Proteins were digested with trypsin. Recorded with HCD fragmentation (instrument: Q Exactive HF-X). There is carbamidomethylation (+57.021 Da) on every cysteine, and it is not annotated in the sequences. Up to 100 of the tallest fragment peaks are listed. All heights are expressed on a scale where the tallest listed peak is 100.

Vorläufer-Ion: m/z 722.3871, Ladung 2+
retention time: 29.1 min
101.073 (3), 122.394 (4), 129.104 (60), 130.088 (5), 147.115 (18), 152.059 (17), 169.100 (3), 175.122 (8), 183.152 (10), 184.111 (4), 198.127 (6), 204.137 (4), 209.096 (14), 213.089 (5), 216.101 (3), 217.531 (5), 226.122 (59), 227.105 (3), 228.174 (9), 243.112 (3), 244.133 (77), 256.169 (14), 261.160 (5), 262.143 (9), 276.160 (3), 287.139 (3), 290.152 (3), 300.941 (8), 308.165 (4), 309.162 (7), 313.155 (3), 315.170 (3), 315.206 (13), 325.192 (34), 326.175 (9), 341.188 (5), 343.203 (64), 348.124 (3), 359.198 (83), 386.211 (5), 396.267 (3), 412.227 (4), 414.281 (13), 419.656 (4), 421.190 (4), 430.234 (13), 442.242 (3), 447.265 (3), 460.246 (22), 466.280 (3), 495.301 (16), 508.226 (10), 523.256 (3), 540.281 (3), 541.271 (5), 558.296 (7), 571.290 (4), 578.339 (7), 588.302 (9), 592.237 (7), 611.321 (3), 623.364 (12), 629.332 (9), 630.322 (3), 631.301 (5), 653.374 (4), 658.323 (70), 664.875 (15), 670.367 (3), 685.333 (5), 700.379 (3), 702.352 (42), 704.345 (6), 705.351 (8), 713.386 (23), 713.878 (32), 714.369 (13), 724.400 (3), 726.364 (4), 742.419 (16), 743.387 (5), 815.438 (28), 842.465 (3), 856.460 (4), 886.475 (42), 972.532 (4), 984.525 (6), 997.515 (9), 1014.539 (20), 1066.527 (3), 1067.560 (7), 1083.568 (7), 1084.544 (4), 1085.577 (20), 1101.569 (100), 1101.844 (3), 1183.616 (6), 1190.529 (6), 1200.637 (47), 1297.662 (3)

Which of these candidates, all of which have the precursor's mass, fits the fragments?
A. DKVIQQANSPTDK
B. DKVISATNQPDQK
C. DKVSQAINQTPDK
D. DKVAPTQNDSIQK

C, i.e. DKVSQAINQTPDK. Matching the b and y ions to the spectrum gives 10 for A, 7 for B, 23 for C and 8 for D.

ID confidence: 99%
Assigned peaks: 101.073 is Imm-Q; 129.104 is y1-H2O; 130.088 is y1-NH3; 147.115 is y1; 213.089 is internal PD; 216.101 is internal SQ; 226.122 is b2-H2O; 227.105 is b2-NH3; 228.174 is internal KV; 243.112 is internal NQ; 244.133 is b2; 262.143 is y2; 287.139 is internal SQA; 315.170 is b6 2+; 315.206 is a3; 325.192 is b3-H2O; 326.175 is b3-NH3; 341.188 is y3-H2O; 343.203 is b3; 359.198 is y3; 386.211 is internal VSQA; 412.227 is b4-H2O; 430.234 is b4; 460.246 is y4; 540.281 is b5-H2O; 541.271 is b5-NH3; 558.296 is b5; 588.302 is y5; 611.321 is b6-H2O; 629.332 is b6; 664.875 is y12 2+; 702.352 is y6; 713.386 is p-H2O 2+; 713.878 is p-NH3 2+; 742.419 is b7; 815.438 is y7; 856.460 is b8; 886.475 is y8; 984.525 is b9; 997.515 is y9-NH3; 1014.539 is y9; 1067.560 is b10-H2O; 1083.568 is y10-H2O; 1084.544 is y10-NH3; 1085.577 is b10; 1101.569 is y10; 1183.616 is y11-NH3; 1200.637 is y11; 1297.662 is b12